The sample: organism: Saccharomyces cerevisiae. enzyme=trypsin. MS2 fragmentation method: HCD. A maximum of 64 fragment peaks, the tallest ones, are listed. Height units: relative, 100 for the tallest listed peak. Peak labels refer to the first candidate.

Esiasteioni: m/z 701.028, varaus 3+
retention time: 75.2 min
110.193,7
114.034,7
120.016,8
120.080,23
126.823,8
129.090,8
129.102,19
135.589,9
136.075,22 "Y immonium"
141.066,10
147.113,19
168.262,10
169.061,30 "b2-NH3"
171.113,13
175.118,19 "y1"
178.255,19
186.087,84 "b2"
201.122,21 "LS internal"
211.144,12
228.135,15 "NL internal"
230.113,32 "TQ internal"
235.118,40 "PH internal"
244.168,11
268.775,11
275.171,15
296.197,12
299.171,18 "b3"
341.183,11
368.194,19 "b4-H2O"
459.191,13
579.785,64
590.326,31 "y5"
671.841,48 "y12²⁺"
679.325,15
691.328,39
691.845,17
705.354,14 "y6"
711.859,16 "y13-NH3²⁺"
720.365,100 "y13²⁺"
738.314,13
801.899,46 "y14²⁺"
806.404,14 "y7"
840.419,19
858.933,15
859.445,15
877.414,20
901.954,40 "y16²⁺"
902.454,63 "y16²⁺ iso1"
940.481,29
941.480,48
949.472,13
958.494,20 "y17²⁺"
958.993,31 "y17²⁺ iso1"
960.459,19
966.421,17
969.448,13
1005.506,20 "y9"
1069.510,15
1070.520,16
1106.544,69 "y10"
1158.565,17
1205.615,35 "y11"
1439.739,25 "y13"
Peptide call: ANLSIYPHVTQATDTSNIR [very strong]
Modifications: none
Chemical formula: C90H145N27O31
Calculated mass: 2100.0600 Da
Explained intensity: 58%
Backbone bonds with an ion: 12 of 18
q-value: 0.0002